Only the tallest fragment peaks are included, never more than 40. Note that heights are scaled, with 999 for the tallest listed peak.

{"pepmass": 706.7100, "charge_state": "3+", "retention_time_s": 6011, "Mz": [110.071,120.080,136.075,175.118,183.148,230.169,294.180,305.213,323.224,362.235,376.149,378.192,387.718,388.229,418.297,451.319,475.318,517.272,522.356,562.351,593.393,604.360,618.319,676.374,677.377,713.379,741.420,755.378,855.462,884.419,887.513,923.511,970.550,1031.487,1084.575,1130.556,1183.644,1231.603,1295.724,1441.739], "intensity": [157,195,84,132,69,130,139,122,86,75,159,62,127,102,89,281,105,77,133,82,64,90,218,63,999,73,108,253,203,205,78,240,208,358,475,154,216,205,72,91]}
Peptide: (tmtpro)-GISDPLTVFEHTEAAAR - 0.99
Modified residues: a TMTpro tag on the N-terminus
Formula: C87[13C]7H149N23[15N]2O30
Calculated mass: 2117.1078 Da
Precursor error: +0.2 ppm
Matched intensity: 57%
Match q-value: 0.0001
Protein match: Alkyldihydroxyacetonephosphate synthase, peroxisomal (Agps, Q8C0I1)
Organism: Mus musculus
Order taken from the database: P5-L6
Interpreted peaks: 175.118: y(1); 388.229: y(4); 517.272: y(5); 618.319: y(6); 755.378: y(7); 378.192: y(7)^2+; 884.419: y(8); 1031.487: y(9); 1130.556: y(10); 1231.603: y(11); 1441.739: y(13); 362.235: b(1); 475.318: b(2); 562.351: b(3); 677.377: b(4); 887.513: b(6); 970.550: b(7)-H2O; 110.071: H immonium; 120.080: F immonium; 305.213: intact tag
Probable co-eluting peptide: (tmtpro)-LGEHNIDVLEGNEQFINAAK(tmtpro) [z=4] - 451.319: y(1); 522.356: y(2); 593.393: y(3); 604.360: b(3); 741.420: b(4); 855.462: b(5); 1295.724: b(9)

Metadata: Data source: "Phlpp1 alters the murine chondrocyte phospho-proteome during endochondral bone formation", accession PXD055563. Species: Mus musculus. Sample conditions: material: chondrocytes; extract: total protein (unenriched); fraction: 12. The enzyme used for digestion was trypsin. Spectrometer: Orbitrap Fusion Lumos.